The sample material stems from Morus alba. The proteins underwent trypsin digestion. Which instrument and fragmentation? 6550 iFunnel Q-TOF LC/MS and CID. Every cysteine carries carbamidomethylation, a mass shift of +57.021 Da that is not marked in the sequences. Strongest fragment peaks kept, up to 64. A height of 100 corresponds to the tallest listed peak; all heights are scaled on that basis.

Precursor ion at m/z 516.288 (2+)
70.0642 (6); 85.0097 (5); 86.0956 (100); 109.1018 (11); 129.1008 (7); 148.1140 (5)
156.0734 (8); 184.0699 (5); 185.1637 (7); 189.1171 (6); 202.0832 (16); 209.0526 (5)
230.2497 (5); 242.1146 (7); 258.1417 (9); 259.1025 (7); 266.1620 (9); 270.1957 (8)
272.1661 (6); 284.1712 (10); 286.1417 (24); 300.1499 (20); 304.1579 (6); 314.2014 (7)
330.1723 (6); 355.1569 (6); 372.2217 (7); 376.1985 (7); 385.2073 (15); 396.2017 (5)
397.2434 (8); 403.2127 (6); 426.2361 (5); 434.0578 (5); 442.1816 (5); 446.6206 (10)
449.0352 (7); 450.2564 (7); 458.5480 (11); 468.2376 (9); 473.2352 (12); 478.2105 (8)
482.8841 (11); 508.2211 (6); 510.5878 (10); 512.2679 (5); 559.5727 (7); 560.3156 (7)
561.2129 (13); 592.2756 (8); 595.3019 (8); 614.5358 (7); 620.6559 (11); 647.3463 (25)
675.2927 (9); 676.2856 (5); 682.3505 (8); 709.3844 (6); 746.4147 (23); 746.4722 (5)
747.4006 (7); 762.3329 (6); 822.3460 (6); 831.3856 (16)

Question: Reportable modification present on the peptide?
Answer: No, nothing to report.

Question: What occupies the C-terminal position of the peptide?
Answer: The residue is lysine (K).

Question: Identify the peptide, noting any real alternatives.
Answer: DGIVSYLHK (0.85)

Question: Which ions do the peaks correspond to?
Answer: {"86.0956": "imm(L/I)", "129.1008": "y1-18", "258.1417": "a3", "266.1620": "y2-18", "284.1712": "y2", "286.1417": "b3", "385.2073": "b4", "450.2564": "y8-17^2", "560.3156": "y4", "647.3463": "y5", "746.4147": "y6"}

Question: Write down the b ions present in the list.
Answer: b3 and b4.

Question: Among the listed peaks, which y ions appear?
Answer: y2, y4, y5 and y6.

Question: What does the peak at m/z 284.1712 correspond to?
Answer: The m/z 284.1712 peak is y2, meaning the last 2 residues (HK), charge 1+.